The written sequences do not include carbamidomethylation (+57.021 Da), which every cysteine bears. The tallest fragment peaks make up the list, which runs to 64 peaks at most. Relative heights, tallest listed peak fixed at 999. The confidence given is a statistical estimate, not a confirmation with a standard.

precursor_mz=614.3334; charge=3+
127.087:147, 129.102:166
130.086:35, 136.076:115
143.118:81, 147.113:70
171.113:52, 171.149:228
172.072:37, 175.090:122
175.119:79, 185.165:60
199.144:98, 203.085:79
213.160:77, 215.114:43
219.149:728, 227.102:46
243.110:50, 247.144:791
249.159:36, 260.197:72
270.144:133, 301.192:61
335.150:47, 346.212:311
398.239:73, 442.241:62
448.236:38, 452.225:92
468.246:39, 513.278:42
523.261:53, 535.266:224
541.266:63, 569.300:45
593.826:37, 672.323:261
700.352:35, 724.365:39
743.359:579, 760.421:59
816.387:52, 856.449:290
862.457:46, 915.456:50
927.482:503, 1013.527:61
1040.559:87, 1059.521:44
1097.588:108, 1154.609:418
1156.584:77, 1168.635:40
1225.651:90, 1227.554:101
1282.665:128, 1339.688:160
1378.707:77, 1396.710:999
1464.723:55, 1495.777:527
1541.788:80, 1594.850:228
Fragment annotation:
y_15: 1396.71
b_2: 247.14
a_2: 219.15
y_6: 743.36
y_16: 1495.78
y_8: 927.48
y_11: 1154.61
b_3: 346.21
y_7: 856.45
y_5: 672.32
y_17: 1594.85
internal VV-CO: 171.15
y_4: 535.27
y_14: 1339.69
y_13: 1282.67
y_10: 1097.59
internal VV: 199.14
y_12: 1225.65
y_9: 1040.56
internal GL-CO: 143.12
y_1: 175.12
y_15-H2O: 1378.71
internal GL: 171.11
internal GGGA: 243.11
y_2: 335.15
y_11-NH3^2+: 569.30
y_3: 448.24
internal GGG: 172.07
Assignment: FVVVGGGAGGLAIAHSLCR (prob. 99%)
Chemical formula: C81H133N25O22S | Monoisotopic mass: 1839.9778 Da | Precursor mass error: +0.3 ppm | Backbone bonds with an ion: 17 of 18 | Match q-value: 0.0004 | From protein: Sulfide:quinone oxidoreductase, mitochondrial (NEMVEDRAFT_v1g157740, A7REX4) | Position in protein: 31-49 | Precursor neutral mass: 1839.978 Da | Residues the ladder does not order: F1-V2

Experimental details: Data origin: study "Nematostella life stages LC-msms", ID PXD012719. The sample analysed here came from Nematostella vectensis. Protease for the digest: trypsin. Spectra were acquired on Q Exactive. Processing: isotope clusters collapsed and converted to charge 1; other peaks left as measured.